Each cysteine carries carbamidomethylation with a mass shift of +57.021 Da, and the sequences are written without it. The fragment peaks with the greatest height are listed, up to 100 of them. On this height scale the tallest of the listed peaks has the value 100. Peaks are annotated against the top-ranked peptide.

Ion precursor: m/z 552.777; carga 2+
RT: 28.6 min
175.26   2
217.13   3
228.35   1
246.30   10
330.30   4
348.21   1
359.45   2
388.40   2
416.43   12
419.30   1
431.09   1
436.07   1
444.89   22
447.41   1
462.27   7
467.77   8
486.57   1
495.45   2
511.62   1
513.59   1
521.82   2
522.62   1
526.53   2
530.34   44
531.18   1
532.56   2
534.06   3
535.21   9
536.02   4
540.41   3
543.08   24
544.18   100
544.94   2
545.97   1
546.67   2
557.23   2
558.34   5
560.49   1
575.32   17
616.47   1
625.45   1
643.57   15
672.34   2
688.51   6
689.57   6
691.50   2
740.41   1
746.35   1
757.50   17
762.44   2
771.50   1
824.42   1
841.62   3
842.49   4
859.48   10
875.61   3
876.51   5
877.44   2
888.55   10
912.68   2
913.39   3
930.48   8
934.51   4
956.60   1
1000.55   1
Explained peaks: 175.26: y1 +R | 246.30: y2 +A | 416.43: y4 +GL | 530.34: y5 +N | 643.57: y6 +I | 757.50: y7 +N | 888.55: y8 +M | 444.89: y8²⁺ | 217.13: b2 +DT | 462.27: b4 +MN | 575.32: b5 +I | 859.48: b8 +NGL | 930.48: b9 +A | 330.30: b3-H2O | 558.34: b5-NH3 | 842.49: b8-NH3 | 913.39: b9-NH3 | 544.18: prec-H2O²⁺ | 531.18: y5 isotope
Likeliest peptide: DTMNINGLAR
Estimated probability: 0.99
Also possible: -
Modified residues: none
Elemental formula: C44H77N15O16S
Monoisotopic mass: 1103.5393 Da
Matched intensity: 70%
Measured neutral mass: 1103.539 Da

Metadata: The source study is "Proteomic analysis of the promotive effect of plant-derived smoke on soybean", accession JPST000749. The sample: organism: Glycine max (soybean). The enzyme used for digestion was trypsin. Data were collected on LTQ Orbitrap. The fragment scans are low resolution (about ±0.5 m/z).